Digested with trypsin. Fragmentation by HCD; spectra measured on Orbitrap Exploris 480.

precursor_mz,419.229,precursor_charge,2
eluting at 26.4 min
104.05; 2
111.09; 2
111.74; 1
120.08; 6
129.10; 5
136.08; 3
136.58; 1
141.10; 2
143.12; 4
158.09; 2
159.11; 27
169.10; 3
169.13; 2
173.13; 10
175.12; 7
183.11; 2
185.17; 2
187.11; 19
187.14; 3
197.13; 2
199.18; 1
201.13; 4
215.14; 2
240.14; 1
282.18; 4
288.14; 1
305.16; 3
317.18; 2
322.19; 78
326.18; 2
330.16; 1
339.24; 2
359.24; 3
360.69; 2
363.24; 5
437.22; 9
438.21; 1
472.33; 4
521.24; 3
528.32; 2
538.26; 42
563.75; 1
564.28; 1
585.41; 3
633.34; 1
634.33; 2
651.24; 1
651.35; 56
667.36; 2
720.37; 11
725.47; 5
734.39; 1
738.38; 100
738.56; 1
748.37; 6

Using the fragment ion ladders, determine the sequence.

Precursor neutral mass is 836.443 Da (m/z 419.229, charge state 2+).

y ions: C-terminus first, starting mass water plus a proton (19.018):
y1 175.12: +156.10 = R
y2 322.19: +147.07 = F
y3 437.22: +115.03 = D
y4 538.26: +101.04 = T
y5 651.35: +113.09 = L/I
y6 738.38: +87.03 = S
Whole peptide (MH+) minus the last y ion: 99.07 = V

With a calculated mass of 836.439 Da, VSLTDFR is the matched peptide. The ladders do not distinguish L from I.

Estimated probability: 99%
Labelled peaks: 120.08 [Imm-F], 158.09 [y1-NH3], 159.11 [a2], 169.10 [b2-H2O], 173.13 [int SL-CO], 175.12 [y1], 183.11 [int SL-H2O], 187.11 [b2], 187.14 [int LT-CO], 197.13 [int LT-H2O], 201.13 [int SL], 215.14 [int LT], 282.18 [b3-H2O], 305.16 [y2-NH3], 317.18 [y5-H2O++], 322.19 [y2], 326.18 [y5++], 360.69 [y6-H2O++], 437.22 [y3], 521.24 [y4-NH3], 538.26 [y4], 633.34 [y5-H2O], 651.35 [y5], 720.37 [y6-H2O], 738.38 [y6]